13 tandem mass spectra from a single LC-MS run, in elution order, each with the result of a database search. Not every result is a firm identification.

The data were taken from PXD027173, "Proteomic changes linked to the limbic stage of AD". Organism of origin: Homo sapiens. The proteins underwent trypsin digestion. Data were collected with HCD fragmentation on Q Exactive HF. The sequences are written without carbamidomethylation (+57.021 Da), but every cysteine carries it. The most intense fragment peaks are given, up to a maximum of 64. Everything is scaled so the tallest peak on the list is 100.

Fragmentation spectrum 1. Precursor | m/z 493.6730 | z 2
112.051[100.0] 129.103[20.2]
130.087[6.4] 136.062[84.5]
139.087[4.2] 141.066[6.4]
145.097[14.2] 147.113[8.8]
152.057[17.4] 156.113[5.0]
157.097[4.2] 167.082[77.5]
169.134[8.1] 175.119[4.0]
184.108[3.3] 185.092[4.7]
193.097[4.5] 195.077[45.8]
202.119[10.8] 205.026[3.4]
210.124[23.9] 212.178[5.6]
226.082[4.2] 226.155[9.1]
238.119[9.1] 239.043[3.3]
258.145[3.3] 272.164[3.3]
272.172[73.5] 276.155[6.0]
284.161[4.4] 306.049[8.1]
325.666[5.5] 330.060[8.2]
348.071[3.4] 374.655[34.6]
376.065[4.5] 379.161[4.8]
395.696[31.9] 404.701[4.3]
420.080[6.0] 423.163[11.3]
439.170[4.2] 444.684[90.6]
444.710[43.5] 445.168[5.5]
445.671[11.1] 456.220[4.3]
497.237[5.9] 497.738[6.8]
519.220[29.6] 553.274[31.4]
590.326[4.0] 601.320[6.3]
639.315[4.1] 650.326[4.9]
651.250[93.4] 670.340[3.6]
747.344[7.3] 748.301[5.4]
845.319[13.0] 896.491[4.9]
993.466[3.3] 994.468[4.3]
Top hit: AS(+79.97)PPDS(+79.97)PR (prob. 99%)
Molecular formula: C34H57N11O19P2 | Cleavages seen: 5 of 7
Peaks accounted for: 175.119 y1 +R; 272.172 y2 +P; 439.170 y3 +S(+79.97); 651.250 y5 +PD; 748.301 y6 +P; 374.655 y6²⁺; 239.043 b2 +AS(+79.97); 456.220 y4-H3PO4; 553.274 y5-H3PO4; 650.326 y6-H3PO4; 325.666 y6-H3PO4²⁺; 141.066 b2-H3PO4; 238.119 b3-H3PO4; 444.684 prec-H3PO4²⁺

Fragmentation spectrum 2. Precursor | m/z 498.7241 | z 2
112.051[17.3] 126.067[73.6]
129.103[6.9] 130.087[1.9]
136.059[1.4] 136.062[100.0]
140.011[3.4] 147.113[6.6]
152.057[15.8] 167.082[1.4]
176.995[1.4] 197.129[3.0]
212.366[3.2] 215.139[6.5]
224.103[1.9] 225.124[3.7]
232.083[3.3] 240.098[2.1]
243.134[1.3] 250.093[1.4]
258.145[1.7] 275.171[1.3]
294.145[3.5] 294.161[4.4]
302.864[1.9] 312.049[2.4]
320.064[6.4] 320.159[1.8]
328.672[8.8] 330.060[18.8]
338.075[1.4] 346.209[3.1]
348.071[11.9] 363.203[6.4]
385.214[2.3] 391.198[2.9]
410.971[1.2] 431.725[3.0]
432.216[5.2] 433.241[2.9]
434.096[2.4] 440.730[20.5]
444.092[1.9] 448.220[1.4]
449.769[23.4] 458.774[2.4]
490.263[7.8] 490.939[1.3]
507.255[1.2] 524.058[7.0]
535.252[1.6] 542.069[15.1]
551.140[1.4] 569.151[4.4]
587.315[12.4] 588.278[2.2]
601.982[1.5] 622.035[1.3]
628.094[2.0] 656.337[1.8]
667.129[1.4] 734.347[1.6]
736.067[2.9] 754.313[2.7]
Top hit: ELS(+79.97)PGSAQK (prob. 90%)
Molecular formula: C38H66N11O18P | Cleavages seen: 7 of 8
Peaks accounted for: 147.113 y1 +K; 275.171 y2 +Q; 346.209 y3 +A; 433.241 y4 +S; 490.263 y5 +G; 587.315 y6 +P; 294.161 y6²⁺; 754.313 y7 +S(+79.97); 243.134 b2 +EL; 129.103 y1-H2O; 130.087 y1-NH3; 258.145 y2-NH3; 656.337 y7-H3PO4; 328.672 y7-H3PO4²⁺; 385.214 y8-H3PO4²⁺; 225.124 b2-H2O; 215.139 a2

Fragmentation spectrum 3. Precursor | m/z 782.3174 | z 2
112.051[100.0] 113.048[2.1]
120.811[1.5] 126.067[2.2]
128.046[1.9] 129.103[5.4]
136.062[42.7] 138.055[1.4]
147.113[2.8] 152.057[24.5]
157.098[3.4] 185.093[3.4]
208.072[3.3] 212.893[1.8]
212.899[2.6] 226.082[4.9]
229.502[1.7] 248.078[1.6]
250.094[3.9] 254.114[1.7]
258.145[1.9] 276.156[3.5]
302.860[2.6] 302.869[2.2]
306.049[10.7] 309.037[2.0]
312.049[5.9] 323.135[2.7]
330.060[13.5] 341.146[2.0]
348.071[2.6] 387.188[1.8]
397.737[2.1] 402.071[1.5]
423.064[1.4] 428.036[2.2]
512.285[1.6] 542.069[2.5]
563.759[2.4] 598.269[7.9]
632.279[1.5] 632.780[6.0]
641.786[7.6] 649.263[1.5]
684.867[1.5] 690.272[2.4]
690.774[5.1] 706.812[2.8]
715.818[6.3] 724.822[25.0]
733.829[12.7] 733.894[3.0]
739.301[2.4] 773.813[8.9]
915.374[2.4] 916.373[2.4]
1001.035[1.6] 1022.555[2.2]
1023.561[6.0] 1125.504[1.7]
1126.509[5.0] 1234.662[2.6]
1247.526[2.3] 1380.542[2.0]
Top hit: SPSS(+79.97)PIHEEDEEK (prob. 60%) or SPS(+79.97)SPIHEEDEEK (prob. 25%)
Peaks accounted for, assuming the first: 147.113 y1 +K; 276.156 y2 +E; 1125.504 y9; 690.272 y11²⁺ +SS(+79.97); 185.093 b2 +SP; 649.263 b6; 129.103 y1-H2O; 258.145 y2-H2O; 387.188 y3-H2O; 254.114 b3-H2O; 341.146 b4-H3PO4; 157.098 a2

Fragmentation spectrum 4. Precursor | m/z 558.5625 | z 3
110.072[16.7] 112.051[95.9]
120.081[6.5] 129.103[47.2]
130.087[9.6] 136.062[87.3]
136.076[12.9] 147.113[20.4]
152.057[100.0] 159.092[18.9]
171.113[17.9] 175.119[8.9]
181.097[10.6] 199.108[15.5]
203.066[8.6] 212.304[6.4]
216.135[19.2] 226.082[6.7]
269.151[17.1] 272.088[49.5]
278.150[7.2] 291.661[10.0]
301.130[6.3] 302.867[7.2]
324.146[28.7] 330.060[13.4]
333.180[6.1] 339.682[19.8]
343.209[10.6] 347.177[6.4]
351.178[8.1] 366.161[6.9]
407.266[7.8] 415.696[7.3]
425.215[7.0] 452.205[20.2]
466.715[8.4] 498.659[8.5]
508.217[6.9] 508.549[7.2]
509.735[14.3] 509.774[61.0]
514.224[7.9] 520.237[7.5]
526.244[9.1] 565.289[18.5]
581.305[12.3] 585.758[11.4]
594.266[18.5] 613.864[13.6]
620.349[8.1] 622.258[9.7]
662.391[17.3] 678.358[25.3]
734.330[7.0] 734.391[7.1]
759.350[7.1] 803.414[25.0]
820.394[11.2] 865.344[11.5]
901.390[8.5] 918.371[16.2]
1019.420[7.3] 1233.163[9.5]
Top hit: WHQLQNENHVSS(+79.97)D (prob. 55%) or WHQLQNENHVS(+79.97)SD (prob. 35%)
Peaks accounted for, assuming the first: 324.146 b2 +WH; 452.205 b3 +Q; 565.289 b4 +L; 347.177 b5²⁺ +Q; 594.266 b9²⁺; 203.066 y2-H3PO4; 585.758 b9-NH3²⁺; 110.072 immonium H; 159.092 immonium W

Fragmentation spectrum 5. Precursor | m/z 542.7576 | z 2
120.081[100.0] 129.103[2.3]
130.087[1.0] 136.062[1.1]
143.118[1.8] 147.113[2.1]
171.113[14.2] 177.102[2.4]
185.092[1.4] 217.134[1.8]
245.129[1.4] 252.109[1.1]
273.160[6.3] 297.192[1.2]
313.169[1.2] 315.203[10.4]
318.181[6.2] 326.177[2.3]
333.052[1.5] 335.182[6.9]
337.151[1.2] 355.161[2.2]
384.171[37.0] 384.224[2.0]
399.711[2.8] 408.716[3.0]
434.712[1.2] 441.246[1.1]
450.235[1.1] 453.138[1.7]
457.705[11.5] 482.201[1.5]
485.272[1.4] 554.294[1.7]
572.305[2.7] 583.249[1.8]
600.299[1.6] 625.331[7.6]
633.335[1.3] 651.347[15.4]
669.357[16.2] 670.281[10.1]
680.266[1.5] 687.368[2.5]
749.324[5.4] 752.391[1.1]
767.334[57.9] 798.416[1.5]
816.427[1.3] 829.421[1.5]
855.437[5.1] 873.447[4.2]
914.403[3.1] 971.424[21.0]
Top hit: IGFPSTS(+79.97)PAK (prob. 99%)
Molecular formula: C46H74N11O17P | Cleavages seen: 8 of 9
Peaks accounted for: 147.113 y1 +K; 315.203 y3 +PA; 482.201 y4 +S(+79.97); 583.249 y5 +T; 670.281 y6 +S; 767.334 y7 +P; 384.171 y7²⁺; 914.403 y8 +F; 457.705 y8²⁺; 971.424 y9 +G; 171.113 b2 +IG; 318.181 b3 +F; 129.103 y1-H2O; 130.087 y1-NH3; 297.192 y3-H2O; 384.224 y4-H3PO4; 485.272 y5-H3PO4; 572.305 y6-H3PO4; 669.357 y7-H3PO4; 749.324 y7-H2O; 335.182 y7-H3PO4²⁺; 816.427 y8-H3PO4; 408.716 y8-H3PO4²⁺; 873.447 y9-H3PO4; 143.118 a2; 185.092 PS internal; 217.134 FP-CO internal; 245.129 FP internal; 453.138 PSTS(+79.97) internal; 120.081 immonium F

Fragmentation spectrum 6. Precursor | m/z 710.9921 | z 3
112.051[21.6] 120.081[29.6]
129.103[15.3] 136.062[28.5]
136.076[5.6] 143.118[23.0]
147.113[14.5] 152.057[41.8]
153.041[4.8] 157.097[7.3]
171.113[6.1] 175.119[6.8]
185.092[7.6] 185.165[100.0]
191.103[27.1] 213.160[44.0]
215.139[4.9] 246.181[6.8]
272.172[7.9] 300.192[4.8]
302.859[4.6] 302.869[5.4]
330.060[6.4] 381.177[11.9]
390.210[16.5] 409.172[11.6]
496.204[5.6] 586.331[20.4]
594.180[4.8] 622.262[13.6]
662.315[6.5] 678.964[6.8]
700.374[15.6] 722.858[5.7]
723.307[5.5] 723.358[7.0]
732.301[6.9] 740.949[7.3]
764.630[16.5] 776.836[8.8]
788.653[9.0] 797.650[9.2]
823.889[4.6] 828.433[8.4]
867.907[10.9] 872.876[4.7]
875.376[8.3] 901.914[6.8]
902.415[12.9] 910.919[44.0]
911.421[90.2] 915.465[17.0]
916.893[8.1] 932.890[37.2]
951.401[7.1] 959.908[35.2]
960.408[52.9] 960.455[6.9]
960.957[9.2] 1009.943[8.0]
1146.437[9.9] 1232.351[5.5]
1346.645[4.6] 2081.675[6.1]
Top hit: IVSSSDVGHDEYS(+79.97)TQSLVK (prob. 50%) or IVSSSDVGHDEYST(+79.97)QSLVK (prob. 20%) or IVSSSDVGHDEYSTQS(+79.97)LVK (prob. 15%)
Peaks accounted for, assuming the first: 147.113 y1 +K; 246.181 y2 +V; 872.876 y15²⁺; 959.908 y17²⁺ +SS; 213.160 b2 +IV; 300.192 b3 +S; 129.103 y1-H2O; 215.139 y4-NH3²⁺; 722.858 y13-H3PO4²⁺; 823.889 y15-H3PO4²⁺; 910.919 y17-H3PO4²⁺; 951.401 y17-NH3²⁺; 960.455 y18-H3PO4²⁺; 185.165 a2; 136.076 immonium Y; 723.358 y13-H3PO4²⁺ M+1; 911.421 y17-H3PO4²⁺ M+1; 960.408 y17²⁺ M+1; 960.957 y18-H3PO4²⁺ M+1

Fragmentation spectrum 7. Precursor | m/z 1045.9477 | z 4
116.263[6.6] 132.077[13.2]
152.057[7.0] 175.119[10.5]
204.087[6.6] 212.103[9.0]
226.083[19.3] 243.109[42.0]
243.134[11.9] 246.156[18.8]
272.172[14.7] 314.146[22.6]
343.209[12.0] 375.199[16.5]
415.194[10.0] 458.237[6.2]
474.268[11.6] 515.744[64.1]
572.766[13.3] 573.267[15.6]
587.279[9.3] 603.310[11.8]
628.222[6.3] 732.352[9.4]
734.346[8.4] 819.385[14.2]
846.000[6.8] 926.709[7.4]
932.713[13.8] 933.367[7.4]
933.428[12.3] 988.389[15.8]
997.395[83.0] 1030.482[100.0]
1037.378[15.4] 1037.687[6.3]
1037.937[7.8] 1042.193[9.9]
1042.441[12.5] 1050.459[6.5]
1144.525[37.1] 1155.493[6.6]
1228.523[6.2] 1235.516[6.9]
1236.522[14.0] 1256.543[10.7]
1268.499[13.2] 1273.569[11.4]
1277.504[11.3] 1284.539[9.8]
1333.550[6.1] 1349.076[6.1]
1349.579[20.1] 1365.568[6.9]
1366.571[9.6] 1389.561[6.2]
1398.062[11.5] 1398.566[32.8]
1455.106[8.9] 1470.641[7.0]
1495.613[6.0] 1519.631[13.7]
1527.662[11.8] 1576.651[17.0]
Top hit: NQATSATSEKDNDDDQS(+79.97)DKGTYTIELENPNSEEVEAR (prob. 25%) or NQATSATS(+79.97)EKDNDDDQSDKGTYTIELENPNSEEVEAR (prob. 25%) or NQATSATSEKDNDDDQSDKGT(+79.97)YTIELENPNSEEVEAR (prob. 10%) or NQATSAT(+79.97)SEKDNDDDQSDKGTYTIELENPNSEEVEAR (prob. 10%)
Peaks accounted for, assuming the first: 175.119 y1 +R; 246.156 y2 +A; 375.199 y3 +E; 474.268 y4 +V; 603.310 y5 +E; 732.352 y6 +E; 819.385 y7 +S; 933.428 y8 +N; 1030.482 y9 +P; 515.744 y9²⁺; 1144.525 y10 +N; 572.766 y10²⁺; 1273.569 y11 +E; 243.109 b2 +NQ; 314.146 b3 +A; 415.194 b4 +T; 573.267 b6 +SA; 1333.550 b24²⁺; 1398.062 b25²⁺ +E; 1256.543 y11-NH3; 226.083 b2-NH3; 1349.076 b25-H3PO4²⁺; 1389.561 b25-NH3²⁺; 212.103 NP internal; 243.134 IE internal; 1398.566 b25²⁺ M+1

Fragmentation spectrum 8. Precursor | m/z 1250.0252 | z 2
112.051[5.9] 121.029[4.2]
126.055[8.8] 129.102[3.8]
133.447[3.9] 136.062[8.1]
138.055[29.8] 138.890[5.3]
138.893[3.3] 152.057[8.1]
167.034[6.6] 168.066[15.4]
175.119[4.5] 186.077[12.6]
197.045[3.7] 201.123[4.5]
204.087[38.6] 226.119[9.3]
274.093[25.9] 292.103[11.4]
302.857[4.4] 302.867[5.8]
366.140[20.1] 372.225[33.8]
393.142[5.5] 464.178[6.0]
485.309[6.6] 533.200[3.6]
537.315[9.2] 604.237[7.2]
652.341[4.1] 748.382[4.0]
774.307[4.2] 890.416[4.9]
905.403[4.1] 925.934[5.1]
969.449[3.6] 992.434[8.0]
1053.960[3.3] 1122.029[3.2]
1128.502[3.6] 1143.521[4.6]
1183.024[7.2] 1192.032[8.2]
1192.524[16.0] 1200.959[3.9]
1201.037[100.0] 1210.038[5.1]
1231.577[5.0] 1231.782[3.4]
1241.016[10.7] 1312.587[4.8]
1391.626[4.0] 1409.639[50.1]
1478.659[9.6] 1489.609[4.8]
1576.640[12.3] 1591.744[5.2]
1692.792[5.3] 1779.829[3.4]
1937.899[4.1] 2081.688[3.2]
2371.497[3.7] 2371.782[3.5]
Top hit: DYNASASTIS(+79.97)PPSSMEEDKFSR (prob. 98%)
Molecular formula: C101H156N27O43PS | Cleavages seen: 9 of 21
Peaks accounted for: 175.119 y1 +R; 537.315 y4 +KFS; 652.341 y5 +D; 1128.502 y9; 1312.587 y11 +PS; 1409.639 y12 +P; 1576.640 y13 +S(+79.97); 1053.960 y19²⁺; 393.142 b3 +DYN; 464.178 b4 +A; 1391.626 y12-H2O; 1478.659 y13-H3PO4; 1591.744 y14-H3PO4; 1692.792 y15-H3PO4; 1779.829 y16-H3PO4; 890.416 y16-H3PO4²⁺; 925.934 y17-H3PO4²⁺; 1937.899 y18-H3PO4; 969.449 y18-H3PO4²⁺; 1143.521 y21-H3PO4²⁺; 533.200 b5-H2O; 604.237 b6-H2O; 905.403 b9-H2O; 992.434 b10-H3PO4; 1201.037 prec-H3PO4²⁺; 1241.016 prec-H2O²⁺

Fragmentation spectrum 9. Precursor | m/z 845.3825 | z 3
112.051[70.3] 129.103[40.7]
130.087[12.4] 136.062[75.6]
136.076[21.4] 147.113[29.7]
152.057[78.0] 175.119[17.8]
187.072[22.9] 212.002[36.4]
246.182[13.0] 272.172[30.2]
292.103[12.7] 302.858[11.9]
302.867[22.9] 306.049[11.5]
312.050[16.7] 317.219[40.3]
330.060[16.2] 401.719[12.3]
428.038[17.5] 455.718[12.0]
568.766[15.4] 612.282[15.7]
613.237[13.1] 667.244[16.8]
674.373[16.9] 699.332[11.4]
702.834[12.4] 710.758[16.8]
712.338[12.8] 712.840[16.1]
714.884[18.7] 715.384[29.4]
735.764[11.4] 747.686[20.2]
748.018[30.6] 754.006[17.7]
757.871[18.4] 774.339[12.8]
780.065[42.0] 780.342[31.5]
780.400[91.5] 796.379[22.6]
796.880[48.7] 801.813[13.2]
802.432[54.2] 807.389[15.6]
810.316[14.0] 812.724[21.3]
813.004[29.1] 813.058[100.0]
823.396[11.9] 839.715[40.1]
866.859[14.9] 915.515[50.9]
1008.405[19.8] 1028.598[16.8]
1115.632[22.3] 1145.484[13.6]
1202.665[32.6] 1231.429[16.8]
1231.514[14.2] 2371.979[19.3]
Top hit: ADEGKKET(+79.97)S(+79.97)PESSLIQDEIAVK (prob. 99%)
Molecular formula: C100H170N26O46P2 | Cleavages seen: 11 of 21
Peaks accounted for: 147.113 y1 +K; 246.182 y2 +V; 317.219 y3 +A; 674.373 y6 +DEI; 802.432 y7 +Q; 401.719 y7²⁺; 915.515 y8 +I; 1028.598 y9 +L; 1115.632 y10 +S; 1202.665 y11 +S; 714.884 y13²⁺ +PE; 187.072 b2 +AD; 810.316 b14²⁺; 866.859 b15²⁺ +I; 129.103 y1-H2O; 130.087 y1-NH3; 1008.405 b9-H3PO4; 812.724 prec-H3PO4³⁺; 839.715 prec-NH3³⁺; 715.384 y13²⁺ M+1

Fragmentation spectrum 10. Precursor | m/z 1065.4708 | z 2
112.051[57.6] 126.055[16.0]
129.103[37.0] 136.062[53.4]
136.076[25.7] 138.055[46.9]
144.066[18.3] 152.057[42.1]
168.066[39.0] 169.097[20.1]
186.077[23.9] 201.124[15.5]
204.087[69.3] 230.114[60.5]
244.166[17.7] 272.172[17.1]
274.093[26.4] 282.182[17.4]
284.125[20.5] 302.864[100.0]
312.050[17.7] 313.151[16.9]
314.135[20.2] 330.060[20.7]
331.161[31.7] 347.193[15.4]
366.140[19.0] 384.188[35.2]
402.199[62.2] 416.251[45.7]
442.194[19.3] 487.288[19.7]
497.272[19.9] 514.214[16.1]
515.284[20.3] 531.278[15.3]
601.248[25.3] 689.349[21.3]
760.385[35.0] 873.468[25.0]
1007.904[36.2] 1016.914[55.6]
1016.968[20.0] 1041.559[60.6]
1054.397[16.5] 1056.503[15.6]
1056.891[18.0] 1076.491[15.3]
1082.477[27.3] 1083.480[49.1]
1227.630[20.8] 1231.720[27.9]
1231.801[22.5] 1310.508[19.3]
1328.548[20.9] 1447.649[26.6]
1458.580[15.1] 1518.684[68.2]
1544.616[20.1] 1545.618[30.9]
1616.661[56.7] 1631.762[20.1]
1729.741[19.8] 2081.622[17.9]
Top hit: TQTAIASEDMPNTLT(+79.97)EAEK (prob. 70%) or TQTAIASEDMPNT(+79.97)LTEAEK (prob. 15%)
Peaks accounted for, assuming the first: 347.193 y3 +AEK; 1082.477 y9; 1328.548 y11 +DM; 1544.616 y13 +SE; 230.114 b2 +TQ; 331.161 b3 +T; 402.199 b4 +A; 515.284 b5 +I; 129.103 y1-H2O; 313.151 b3-H2O; 314.135 b3-NH3; 384.188 b4-H2O; 497.272 b5-H2O; 487.288 a5; 1545.618 y13 M+1

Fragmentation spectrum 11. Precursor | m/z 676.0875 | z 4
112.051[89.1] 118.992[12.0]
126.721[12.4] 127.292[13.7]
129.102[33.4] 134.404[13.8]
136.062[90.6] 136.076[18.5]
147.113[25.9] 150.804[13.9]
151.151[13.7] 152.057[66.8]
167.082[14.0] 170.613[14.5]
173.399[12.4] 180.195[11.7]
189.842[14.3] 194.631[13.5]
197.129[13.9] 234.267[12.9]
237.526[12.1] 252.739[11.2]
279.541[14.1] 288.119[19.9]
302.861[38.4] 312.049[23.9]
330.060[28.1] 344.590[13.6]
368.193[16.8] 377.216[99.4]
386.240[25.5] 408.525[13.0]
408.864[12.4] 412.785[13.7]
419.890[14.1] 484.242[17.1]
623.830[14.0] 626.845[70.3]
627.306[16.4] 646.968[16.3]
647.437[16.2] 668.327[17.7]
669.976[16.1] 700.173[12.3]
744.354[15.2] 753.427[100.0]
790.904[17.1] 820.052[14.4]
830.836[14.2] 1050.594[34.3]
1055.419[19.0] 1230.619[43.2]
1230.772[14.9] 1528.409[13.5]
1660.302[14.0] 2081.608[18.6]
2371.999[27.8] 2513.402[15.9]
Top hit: EPQQPPS(+79.97)PGGLPVSEAPSLPAAQPAAK (prob. 55%)
Peaks accounted for: 147.113 y1 +K; 386.240 y4 +PAA; 753.427 y8; 377.216 y8²⁺; 1050.594 y11 +PSL; 1055.419 b10; 129.102 y1-H2O; 288.119 SEA internal; 368.193 PAAQ internal; 484.242 PVSEA internal

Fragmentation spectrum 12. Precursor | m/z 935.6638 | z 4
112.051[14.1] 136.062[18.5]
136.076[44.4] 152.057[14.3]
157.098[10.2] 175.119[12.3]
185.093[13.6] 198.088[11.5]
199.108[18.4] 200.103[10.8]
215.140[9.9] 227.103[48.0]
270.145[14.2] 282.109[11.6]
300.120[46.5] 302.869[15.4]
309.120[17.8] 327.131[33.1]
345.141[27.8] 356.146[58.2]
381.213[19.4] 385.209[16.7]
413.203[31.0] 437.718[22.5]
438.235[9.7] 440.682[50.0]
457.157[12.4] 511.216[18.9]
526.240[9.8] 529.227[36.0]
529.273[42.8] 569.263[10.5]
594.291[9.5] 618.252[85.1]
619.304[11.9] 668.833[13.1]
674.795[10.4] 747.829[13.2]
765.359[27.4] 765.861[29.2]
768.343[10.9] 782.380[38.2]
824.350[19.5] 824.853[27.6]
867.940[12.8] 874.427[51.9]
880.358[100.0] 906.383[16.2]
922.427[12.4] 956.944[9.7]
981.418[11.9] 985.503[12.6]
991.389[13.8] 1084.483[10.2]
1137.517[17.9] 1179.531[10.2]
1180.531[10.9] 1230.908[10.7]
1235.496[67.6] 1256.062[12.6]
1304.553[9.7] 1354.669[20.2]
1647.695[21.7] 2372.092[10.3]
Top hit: ESQPSPPAQEAGYSTLAQSYPSDLPEEPSS(+79.97)PQER (prob. 75%) or ESQPSPPAQEAGYSTLAQSYPSDLPEEPS(+79.97)SPQER (prob. 15%)
Peaks accounted for, assuming the first: 175.119 y1 +R; 529.273 y4 +PQE; 880.358 y7 +PSS(+79.97); 440.682 y7²⁺; 1235.496 y10 +PEE; 618.252 y10²⁺; 674.795 y11²⁺ +L; 1647.695 y14 +PSD; 824.350 y14²⁺; 345.141 b3 +ESQ; 529.227 b5 +PS; 922.427 b9; 1179.531 b12 +EAG; 782.380 y7-H3PO4; 991.389 y8-H2O; 1137.517 y10-H3PO4; 569.263 y10-H3PO4²⁺; 327.131 b3-H2O; 511.216 b5-H2O; 157.098 PS-CO internal; 185.093 PS internal; 199.108 PE-CO internal; 200.103 AQ internal; 215.140 TL internal; 227.103 PE internal; 282.109 PSD-H2O internal; 300.120 PSD internal; 356.146 PEE internal; 413.203 PSDL internal; 594.291 PPAQEA internal; 136.076 immonium Y; 824.853 y14²⁺ M+1; 1180.531 b12 M+1

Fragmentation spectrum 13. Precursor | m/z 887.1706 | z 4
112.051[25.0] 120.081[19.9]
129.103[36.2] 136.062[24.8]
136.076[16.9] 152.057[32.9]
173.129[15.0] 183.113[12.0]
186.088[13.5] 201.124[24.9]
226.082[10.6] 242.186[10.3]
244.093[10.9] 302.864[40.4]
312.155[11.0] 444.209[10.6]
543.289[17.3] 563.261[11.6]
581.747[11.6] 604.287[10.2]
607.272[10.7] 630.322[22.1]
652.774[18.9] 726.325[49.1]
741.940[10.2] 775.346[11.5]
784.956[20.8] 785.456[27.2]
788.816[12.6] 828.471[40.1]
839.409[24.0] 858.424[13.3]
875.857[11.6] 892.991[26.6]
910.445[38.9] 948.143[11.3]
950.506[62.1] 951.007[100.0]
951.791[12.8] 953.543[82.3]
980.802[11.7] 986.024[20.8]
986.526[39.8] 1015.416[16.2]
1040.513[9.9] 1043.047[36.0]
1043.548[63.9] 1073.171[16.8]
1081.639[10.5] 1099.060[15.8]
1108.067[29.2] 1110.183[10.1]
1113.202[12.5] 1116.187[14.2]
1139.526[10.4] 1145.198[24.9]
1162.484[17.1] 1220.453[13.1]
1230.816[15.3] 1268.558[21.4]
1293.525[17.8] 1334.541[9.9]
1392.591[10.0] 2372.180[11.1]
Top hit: ISENYSDKS(+79.97)DIENADESSSSILKPLISPAAER (prob. 50%) or ISENYS(+79.97)DKSDIENADESSSSILKPLISPAAER (prob. 35%)
Peaks accounted for, assuming the first: 543.289 y5; 630.322 y6 +S; 953.543 y9 +PLI; 1081.639 y10 +K; 784.956 y15²⁺; 828.471 y16²⁺ +S; 892.991 y17²⁺ +E; 950.506 y18²⁺ +D; 986.024 y19²⁺ +A; 1043.047 y20²⁺ +N; 201.124 b2 +IS; 444.209 b4 +EN; 607.272 b5 +Y; 1099.060 y21-NH3²⁺; 183.113 b2-H2O; 312.155 b3-H2O; 173.129 a2; 136.076 immonium Y; 785.456 y15²⁺ M+1; 951.007 y18²⁺ M+1; 986.526 y19²⁺ M+1; 1043.548 y20²⁺ M+1